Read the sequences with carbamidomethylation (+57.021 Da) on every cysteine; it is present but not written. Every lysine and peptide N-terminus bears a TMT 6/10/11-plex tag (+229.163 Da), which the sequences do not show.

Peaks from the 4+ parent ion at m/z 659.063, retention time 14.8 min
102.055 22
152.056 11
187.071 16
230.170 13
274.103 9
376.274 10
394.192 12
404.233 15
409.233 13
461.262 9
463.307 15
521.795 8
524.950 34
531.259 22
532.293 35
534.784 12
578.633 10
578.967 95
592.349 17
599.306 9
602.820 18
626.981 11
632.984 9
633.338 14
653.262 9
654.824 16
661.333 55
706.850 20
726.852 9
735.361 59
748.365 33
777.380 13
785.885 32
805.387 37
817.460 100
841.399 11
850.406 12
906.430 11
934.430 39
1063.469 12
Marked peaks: 376.274: y1+ +K, 463.307: y2+ +S, 592.349: y3+ +E, 817.460: y5+ +PQ, 409.233: y5++, 534.784: y7++ +NH, 599.306: y8++ +E, 706.850: y10++ +SQ, 735.361: y11++ +G, 785.885: y12++ +T, 850.406: y13++ +E, 404.233: b2+ +SS, 532.293: b3+ +Q, 661.333: b4+ +E, 748.365: b5+ +S, 805.387: b6+ +G, 934.430: b7+ +E, 1063.469: b8+ +E, 654.824: y9-NH3++, 726.852: y11-NH3++, 841.399: y13-H2O++, 633.338: a4+, 906.430: a7+, 187.071: GE internal, 274.103: ESG internal, 102.055: immonium E, 230.170: tag ion
Match: SSQESGEETGSQENHPQESK
Conf.: confident, 99%
PTMs: only the fixed ones
Calculated mass: 2632.2254 Da
Bonds covered: 15 of 19
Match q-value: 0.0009
From protein: Secretogranin-1 (CHGB, P05060)
Organism: Homo sapiens

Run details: This one is from Homo sapiens. Conditions of this sample: material: pituitary tumour tissue; clinical group: non-functioning pituitary tumour; extract: TiO2 phosphopeptide enrichment; tmt channels: non-invasive/non-recurrent (126), invasive (127, 129), recurrent (130); fraction: bRPLC fraction 3. Digestion was done with trypsin. Peptides were fragmented with HCD and the spectra were recorded on LTQ Orbitrap.